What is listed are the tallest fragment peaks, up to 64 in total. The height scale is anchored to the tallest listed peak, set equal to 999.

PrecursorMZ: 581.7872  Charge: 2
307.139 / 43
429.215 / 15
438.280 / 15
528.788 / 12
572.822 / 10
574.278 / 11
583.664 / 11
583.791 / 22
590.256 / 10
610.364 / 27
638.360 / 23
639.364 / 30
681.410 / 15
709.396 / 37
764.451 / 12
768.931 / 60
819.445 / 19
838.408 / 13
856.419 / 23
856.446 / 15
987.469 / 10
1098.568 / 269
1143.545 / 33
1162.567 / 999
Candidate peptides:
1. RLPAAEAM[Oxidation]C[Carbamidomethyl]K | 0.90
Formula: C47H83N15O15S2
Precursor error: -3.1 ppm
Cleavages seen: 4 of 9
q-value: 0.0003
Protein match: Large ribosomal subunit protein uL22 (rplV, Q9A8U8)
Location: 9-18
Species: Caulobacter vibrioides
Observed mass: 1161.560 Da
Order not shown by the fragments: R1-A4, A5-E6, C9-K10
Assignments: 307.139 [y2] | 438.280 [b4] | 590.256 [y5-CH4SO] | 610.364 [a6] | 638.360 [b6] | 709.396 [b7] | 1162.567 [precursor]

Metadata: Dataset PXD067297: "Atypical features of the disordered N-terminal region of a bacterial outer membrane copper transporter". Sample species: Caulobacter vibrioides NA1000. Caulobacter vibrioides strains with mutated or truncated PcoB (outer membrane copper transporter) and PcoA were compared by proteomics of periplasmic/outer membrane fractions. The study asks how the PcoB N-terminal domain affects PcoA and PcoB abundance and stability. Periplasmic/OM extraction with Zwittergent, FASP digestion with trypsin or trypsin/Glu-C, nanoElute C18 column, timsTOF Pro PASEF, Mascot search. Sample details: strain: NA1000; medium: PYE. Proteins were cut into peptides with trypsin. Spectra from timsTOF Pro.